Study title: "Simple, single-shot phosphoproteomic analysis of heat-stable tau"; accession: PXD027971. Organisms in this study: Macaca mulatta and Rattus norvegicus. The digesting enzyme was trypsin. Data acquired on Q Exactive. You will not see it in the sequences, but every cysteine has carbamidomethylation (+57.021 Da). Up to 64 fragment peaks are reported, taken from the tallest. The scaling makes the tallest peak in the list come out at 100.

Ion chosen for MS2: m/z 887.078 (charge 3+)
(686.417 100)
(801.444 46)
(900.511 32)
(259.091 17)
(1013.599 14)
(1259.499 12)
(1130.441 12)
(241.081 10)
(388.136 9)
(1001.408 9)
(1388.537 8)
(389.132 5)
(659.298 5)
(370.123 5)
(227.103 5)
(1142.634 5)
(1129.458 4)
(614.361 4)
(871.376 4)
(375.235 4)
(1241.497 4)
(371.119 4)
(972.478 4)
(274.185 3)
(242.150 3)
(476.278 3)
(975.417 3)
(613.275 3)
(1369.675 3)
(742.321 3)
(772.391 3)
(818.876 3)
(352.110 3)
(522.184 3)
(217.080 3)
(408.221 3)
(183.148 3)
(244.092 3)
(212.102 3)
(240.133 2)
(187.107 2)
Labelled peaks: 274.185 = y2, 375.235 = y3, 476.278 = y4, 686.417 = y6, 801.444 = y7, 900.511 = y8, 1013.599 = y9, 1142.634 = y10, 217.080 = b2, 389.132 = b4, 1001.408 = b9, 1130.441 = b10, 1259.499 = b11, 1388.537 = b12, 371.119 = b4-H2O, 1241.497 = b11-H2O, 227.103 = internal-PE, 241.081 = internal-EE-H2O, 259.091 = internal-EE, 370.123 = internal-EEE-H2O, 388.136 = internal-EEE, 742.321 = internal-PEKEEE
Interpretation: ESGDPEKEEEEEEELVDPLTTVR
Assignment confidence: very high
Modified residues: none
Matched intensity: 84%
Bond coverage: 14 of 22
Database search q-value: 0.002
Observed mass: 2658.212 Da
Order taken from the database: E1-S2, G3-D4, P5-E9, P18-L19, V22-R23